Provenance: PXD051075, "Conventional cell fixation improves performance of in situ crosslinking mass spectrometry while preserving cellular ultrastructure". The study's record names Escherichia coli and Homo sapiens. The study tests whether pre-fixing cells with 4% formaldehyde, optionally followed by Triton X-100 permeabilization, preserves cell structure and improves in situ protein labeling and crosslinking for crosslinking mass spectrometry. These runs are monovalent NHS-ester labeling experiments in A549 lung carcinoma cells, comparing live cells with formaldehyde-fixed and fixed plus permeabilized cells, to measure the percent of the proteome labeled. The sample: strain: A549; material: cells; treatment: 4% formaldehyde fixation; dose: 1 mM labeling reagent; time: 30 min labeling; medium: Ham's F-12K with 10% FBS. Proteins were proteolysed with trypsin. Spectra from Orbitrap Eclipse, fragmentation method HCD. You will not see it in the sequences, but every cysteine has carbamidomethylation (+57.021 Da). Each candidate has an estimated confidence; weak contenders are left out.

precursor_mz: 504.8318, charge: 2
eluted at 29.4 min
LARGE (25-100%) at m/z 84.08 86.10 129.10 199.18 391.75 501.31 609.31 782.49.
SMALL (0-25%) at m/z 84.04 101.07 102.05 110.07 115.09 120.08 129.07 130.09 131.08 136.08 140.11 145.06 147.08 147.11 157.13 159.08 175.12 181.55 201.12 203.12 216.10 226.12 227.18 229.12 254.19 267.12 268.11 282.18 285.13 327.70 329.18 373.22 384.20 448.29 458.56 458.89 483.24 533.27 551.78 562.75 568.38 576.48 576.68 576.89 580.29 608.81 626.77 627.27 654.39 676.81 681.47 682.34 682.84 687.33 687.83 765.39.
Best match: ILPK(+56.03)PTRK (0.85)
Modifications: propionylation on K4
Explained intensity: 45%
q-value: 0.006
Protein's organism: Homo sapiens
Observed mass: 1007.649 Da
Residues the ladder does not order: P3-K4, P5-R7
Explained peaks:
147.11 y1
501.31 y4
782.49 y6
391.75 y6²⁺
448.29 y7²⁺
227.18 b2
129.10 y1-H2O
130.09 y1-NH3
199.18 a2
84.08 K-NH3 immonium
86.10 L/I immonium